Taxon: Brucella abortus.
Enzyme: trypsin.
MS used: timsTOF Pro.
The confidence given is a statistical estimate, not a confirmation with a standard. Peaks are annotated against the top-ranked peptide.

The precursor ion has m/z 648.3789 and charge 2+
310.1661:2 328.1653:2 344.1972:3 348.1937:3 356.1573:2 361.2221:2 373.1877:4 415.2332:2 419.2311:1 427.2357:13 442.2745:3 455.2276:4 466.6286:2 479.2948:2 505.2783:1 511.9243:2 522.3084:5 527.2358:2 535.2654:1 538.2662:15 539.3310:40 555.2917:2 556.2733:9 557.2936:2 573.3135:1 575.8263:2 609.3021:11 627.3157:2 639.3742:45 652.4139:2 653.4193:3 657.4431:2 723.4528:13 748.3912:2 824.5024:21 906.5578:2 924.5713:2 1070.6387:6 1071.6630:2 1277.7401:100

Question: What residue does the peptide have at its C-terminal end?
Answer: Arginine (R).

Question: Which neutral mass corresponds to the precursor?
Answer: 1294.743 Da = 2 × (m/z − 1.00728).

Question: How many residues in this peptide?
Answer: Residues: 12.

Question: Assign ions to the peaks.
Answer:
y4 442.27
y5 +P 539.33
y6 +I 652.41
y7 +A 723.45
y8 +T 824.50
y10 +FV 1070.64
b3 +QPF 373.19
y5-17 522.31
b3-17 356.16
b4-17 455.23
b5-18 555.29
b5-17 556.27
b6-17 627.32
parent-18^2 639.37
internal-PFV 344.20
internal-FVT 348.19
internal-FVTA 419.23

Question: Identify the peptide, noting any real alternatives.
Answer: QPFVTAIPLGPR (99%)